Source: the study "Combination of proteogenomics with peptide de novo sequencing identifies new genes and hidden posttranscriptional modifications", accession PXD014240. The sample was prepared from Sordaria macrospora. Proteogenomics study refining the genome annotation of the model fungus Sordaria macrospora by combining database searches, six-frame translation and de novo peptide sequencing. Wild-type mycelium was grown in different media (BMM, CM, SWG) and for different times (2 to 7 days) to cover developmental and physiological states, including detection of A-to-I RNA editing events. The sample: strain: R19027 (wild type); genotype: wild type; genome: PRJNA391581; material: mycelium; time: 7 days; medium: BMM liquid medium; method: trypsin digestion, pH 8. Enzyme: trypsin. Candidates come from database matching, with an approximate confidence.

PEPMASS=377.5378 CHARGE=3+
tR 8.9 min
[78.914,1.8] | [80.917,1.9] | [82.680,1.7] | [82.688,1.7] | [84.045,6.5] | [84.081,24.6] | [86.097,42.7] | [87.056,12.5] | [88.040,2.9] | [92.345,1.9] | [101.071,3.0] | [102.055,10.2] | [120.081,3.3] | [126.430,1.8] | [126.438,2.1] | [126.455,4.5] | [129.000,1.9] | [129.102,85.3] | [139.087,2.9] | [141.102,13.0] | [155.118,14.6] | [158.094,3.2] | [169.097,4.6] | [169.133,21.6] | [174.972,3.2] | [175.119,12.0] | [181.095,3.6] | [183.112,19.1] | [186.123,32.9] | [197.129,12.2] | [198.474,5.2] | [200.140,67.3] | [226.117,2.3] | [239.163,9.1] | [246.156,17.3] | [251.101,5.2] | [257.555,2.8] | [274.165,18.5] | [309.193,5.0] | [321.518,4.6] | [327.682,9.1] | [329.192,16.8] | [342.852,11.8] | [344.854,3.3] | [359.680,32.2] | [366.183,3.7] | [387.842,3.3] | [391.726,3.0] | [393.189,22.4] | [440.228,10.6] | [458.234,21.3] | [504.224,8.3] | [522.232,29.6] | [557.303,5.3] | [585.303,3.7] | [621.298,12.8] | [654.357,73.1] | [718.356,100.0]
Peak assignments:
175.119: y_1
246.156: y_2
393.189: y_3
522.232: y_4
621.298: y_5
718.356: y_6
359.680: y_6 2+
158.094: y_1-NH3
329.192: y_3-CH4SO
458.234: y_4-CH4SO
504.224: y_4-H2O
557.303: y_5-CH4SO
654.357: y_6-CH4SO
327.682: y_6-CH4SO 2+
87.056: a_1
200.140: a_2
169.133: int(PV-CO)
186.123: int(GK)
197.129: int(PV)
84.045: immonium E-H2O
84.081: immonium K-NH3
86.097: immonium L/I
102.055: immonium E
Matches:
#1 NLGKPVEM(ox)AR: 99%
PTMs: oxidation on M8 | Molecular formula: C47H83N15O15S | Calculated monoisotopic mass: 1129.5914 Da | Matched intensity: 69% | Cleavages seen: 6 of 9 | Source protein: Imidazole glycerol phosphate synthase hisHF (SMACR_06935, A0A8S8ZRT9) | Residues: 272-281 | Stretches of unproven order: N1-K4